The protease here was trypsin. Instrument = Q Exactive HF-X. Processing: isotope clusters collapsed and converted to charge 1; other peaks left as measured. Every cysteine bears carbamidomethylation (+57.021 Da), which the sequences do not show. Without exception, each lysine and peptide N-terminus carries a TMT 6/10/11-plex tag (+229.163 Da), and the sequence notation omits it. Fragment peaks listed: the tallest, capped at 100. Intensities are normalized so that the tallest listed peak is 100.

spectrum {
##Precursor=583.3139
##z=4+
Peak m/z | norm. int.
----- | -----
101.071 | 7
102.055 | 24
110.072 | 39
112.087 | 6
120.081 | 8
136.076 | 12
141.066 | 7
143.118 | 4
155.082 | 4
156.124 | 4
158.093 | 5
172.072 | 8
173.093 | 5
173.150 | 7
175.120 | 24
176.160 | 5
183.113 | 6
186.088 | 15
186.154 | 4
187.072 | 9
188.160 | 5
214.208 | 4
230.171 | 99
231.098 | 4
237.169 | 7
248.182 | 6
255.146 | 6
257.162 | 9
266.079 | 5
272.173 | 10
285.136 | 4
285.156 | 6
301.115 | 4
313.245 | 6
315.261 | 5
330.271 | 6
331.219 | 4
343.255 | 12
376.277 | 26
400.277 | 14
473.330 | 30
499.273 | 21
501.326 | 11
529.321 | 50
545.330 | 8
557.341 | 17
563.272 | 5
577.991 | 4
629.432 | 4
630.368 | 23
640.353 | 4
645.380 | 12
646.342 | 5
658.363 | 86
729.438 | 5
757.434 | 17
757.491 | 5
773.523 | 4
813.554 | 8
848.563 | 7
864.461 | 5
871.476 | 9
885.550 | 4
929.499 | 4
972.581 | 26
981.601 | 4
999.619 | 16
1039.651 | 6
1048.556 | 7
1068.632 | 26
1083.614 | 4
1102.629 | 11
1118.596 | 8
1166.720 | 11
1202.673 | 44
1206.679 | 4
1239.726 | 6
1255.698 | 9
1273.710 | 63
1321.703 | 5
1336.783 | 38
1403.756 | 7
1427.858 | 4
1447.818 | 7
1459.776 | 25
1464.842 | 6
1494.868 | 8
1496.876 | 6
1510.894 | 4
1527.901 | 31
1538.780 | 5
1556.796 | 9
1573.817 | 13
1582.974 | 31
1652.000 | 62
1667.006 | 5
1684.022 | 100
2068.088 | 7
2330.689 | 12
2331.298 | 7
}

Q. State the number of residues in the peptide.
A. Its length is 17 residues.

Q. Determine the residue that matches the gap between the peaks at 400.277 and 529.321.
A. The distance between the peaks is 129.044, which fits the residue mass of glutamate (E), 129.043.

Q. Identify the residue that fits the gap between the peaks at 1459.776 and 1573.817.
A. The peaks are 114.041 apart, matching asparagine (N) with residue mass 114.043.

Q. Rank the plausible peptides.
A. LGEEVNGEATESQQKPR, confident, 99%

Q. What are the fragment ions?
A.
- 101.071: Q immonium
- 102.055: E immonium
- 112.087: R-NH3 immonium
- 158.093: y(1)-NH3
- 175.120: y(1)
- 230.171: tag ion
- 255.146: y(2)-NH3
- 272.173: y(2)
- 301.115: int NGE
- 315.261: a(1)
- 343.255: b(1)
- 400.277: b(2)
- 501.326: a(3)
- 529.321: b(3)
- 629.432: y(3)
- 630.368: a(4)
- 640.353: b(4)-H2O
- 658.363: b(4)
- 729.438: a(5)
- 757.434: b(5)
- 757.491: y(4)
- 871.476: b(6)
- 885.550: y(5)
- 972.581: y(6)
- 1083.614: y(7)-H2O
- 1202.673: y(8)
- 1255.698: y(9)-H2O
- 1273.710: y(9)
- 1459.776: y(11)
- 1556.796: y(12)-NH3
- 1573.817: y(12)

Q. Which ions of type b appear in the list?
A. b1, b2, b3, b4, b5 and b6.

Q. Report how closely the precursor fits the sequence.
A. m/z calculated: 583.3143. Resulting error: -0.6 ppm.

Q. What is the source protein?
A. Exonuclease 3'-5' domain-containing protein 2 (EXD2, Q9NVH0), residues 300 to 316.

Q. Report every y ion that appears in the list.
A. y1, y2, y3, y4, y5, y6, y8, y9, y11 and y12.